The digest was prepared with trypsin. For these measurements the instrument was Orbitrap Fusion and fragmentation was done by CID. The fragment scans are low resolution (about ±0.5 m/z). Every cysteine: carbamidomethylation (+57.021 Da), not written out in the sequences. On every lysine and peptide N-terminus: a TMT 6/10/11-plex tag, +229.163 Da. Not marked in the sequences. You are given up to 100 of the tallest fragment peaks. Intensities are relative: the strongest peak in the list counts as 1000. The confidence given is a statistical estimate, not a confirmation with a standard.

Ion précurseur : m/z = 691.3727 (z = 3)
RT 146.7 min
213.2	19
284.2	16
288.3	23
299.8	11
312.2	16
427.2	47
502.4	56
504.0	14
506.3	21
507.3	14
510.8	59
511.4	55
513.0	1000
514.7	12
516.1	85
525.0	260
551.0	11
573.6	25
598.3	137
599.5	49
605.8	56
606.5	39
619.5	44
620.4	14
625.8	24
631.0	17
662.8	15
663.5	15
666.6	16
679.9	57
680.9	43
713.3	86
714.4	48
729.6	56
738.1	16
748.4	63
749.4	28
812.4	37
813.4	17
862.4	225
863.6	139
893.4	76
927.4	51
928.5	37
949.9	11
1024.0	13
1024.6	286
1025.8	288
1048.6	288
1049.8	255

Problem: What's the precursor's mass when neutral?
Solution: In daltons, 2071.096, from (m/z − 1.00728) × 3.

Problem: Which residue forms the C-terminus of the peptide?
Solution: Arginine (R)

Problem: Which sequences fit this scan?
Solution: YILENWPDVDPNVLR [99%]

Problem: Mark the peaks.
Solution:
288.3: y2
506.3: b2
513.0: y9^2
525.0: b6^2
598.3: y5
599.5: y5+i
605.8: y10^2
619.5: b3
620.4: b3+i
713.3: y6
714.4: y6+i
748.4: b4
749.4: b4+i
812.4: y7
813.4: y7+i
862.4: b5
863.6: b5+i
927.4: y8
928.5: y8+i
1024.6: y9
1048.6: b6

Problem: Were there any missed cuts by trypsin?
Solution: Missed sites: 0.

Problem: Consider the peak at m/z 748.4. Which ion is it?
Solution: The peak at m/z 748.4 is the ion b4, which here means the first 4 residues (YILE), charge 1+.

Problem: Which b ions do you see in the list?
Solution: b2, b3, b4, b5 and b6.

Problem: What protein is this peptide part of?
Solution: Histone H1/5 (PAPYR_8707, A0ABQ8UA44), residues 80 to 94.